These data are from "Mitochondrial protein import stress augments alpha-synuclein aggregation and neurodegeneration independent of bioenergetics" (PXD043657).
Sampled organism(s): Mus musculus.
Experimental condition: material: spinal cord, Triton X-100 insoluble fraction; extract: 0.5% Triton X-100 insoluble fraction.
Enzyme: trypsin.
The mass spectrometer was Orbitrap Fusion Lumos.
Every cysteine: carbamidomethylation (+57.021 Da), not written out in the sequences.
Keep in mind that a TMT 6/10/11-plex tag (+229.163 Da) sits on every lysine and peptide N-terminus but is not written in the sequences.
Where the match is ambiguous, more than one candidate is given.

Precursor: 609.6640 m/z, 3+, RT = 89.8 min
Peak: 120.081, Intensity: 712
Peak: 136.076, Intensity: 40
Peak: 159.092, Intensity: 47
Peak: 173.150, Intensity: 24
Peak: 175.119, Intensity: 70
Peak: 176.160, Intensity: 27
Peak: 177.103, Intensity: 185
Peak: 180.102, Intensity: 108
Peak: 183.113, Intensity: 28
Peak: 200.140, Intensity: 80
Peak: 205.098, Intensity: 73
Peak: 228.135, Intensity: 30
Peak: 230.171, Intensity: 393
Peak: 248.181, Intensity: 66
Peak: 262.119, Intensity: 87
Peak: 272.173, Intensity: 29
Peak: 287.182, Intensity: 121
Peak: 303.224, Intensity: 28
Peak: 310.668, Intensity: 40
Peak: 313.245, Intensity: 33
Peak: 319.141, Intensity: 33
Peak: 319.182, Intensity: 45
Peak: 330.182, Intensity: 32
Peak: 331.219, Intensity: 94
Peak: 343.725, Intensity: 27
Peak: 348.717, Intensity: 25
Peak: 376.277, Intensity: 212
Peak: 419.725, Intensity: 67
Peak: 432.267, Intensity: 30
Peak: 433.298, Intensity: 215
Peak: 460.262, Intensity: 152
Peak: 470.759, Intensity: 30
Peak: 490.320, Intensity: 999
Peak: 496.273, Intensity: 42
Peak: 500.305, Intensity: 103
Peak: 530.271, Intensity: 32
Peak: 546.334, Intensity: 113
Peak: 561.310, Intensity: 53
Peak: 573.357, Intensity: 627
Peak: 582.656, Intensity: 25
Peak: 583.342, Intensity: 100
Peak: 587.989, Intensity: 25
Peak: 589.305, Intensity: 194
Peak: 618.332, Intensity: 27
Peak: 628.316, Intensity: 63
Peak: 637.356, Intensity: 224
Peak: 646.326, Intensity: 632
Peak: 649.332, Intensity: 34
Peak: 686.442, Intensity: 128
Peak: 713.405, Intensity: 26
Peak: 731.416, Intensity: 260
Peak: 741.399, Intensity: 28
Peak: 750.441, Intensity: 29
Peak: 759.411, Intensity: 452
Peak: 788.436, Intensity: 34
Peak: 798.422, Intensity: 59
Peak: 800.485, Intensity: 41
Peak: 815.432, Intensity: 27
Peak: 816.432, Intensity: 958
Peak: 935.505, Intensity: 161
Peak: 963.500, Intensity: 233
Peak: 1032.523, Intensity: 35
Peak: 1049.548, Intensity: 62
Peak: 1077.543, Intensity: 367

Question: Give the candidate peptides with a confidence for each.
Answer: TEEGLGFNIM[Oxidation]GGK
Conf.: confident, 99%

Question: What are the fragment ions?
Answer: 376.277 y1, 433.298 y2, 490.320 y3, 637.356 y4, 319.182 y4^2, 750.441 y5, 331.219 b1, 460.262 b2, 589.305 b3, 646.326 b4, 759.411 b5, 816.432 b6, 963.500 b7, 1077.543 b8, 573.357 y4-CH4SO, 287.182 y4-CH4SO^2, 310.668 y4-NH3^2, 686.442 y5-CH4SO, 800.485 y6-CH4SO, 628.316 b4-H2O, 741.399 b5-H2O, 798.422 b6-H2O, 303.224 a1, 432.267 a2, 561.310 a3, 618.332 a4, 731.416 a5, 788.436 a6, 935.505 a7, 1049.548 a8, 177.103 internal-GF-CO, 200.140 internal-NI-CO, 205.098 internal-GF, 228.135 internal-NI, 262.119 internal-FN, 319.141 internal-GFN, 120.081 Imm-F, 230.171 tag ion

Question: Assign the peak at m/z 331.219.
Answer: The peak at m/z 331.219 is the ion b1, which here means the first residue (T), charge 1+.

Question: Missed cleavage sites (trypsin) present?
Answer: No site was missed.

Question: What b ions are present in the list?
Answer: b1, b2, b3, b4, b5, b6, b7 and b8.